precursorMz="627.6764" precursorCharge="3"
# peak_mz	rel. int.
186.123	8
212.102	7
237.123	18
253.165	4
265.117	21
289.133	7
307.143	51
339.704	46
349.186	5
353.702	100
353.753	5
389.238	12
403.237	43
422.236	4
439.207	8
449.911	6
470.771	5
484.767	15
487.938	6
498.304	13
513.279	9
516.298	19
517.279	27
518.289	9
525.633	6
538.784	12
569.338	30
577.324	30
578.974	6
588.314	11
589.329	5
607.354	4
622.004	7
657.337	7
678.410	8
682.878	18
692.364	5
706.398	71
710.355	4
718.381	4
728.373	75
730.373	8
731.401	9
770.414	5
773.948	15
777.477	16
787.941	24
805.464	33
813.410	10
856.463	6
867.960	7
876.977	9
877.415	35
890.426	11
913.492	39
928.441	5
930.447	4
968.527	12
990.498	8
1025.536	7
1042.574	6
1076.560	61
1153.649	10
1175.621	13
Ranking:
#1 LRVEAHVYGKPNPIC(cam)K (prob. 99%)
Molecular formula: C84H137N25O22S
Calculated monoisotopic mass: 1880.0091 Da
From protein: Titin (Ttn, A2ASS6)
Location: 20705-20720
Precursor neutral mass: 1880.007 Da
Residues the ladder does not order: L1-E4, P11-N12
Ions assigned: internal-GK at 186.123; internal-PN at 212.102; b2-17 at 253.165; y2-18 at 289.133; y2 at 307.143; internal-YGK at 349.186; b6^2 at 353.702; b7^2 at 403.237; internal-PNPI at 422.236; b8^2 at 484.767; b4 at 498.304; b9^2 at 513.279; y4 at 517.279; y9^2 at 538.784; b5 at 569.338; b10^2 at 577.324; y10^2 at 588.314; prec-17^3 at 622.004; b12^2 at 682.878; y12^2 at 692.364; b6 at 706.398; y6 at 728.373; b13^2 at 731.401; a7 at 777.477; b14^2 at 787.941; b7 at 805.464; y7 at 856.463; b15^2 at 867.960; y8 at 913.492; b8 at 968.527; b9 at 1025.536; y9 at 1076.560; b10 at 1153.649; y10 at 1175.621

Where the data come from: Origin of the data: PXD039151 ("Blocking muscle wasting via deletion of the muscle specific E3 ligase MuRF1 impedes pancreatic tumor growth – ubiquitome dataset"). Sample from Mus musculus. Tibialis anterior muscles pooled per group (3-6 mice), proteins extracted and trypsin digested, diGly (K-ε-GG) peptides enriched with the PTMScan Ubiquitin Remnant Motif kit, LC-MS/MS on Orbitrap Fusion Lumos. The sample: material: tibialis anterior muscle (pooled); extract: diGly (K-ε-GG) ubiquitin remnant peptide enrichment. Proteins were cut into peptides with trypsin. Spectra from Orbitrap Fusion Lumos, fragmentation method HCD.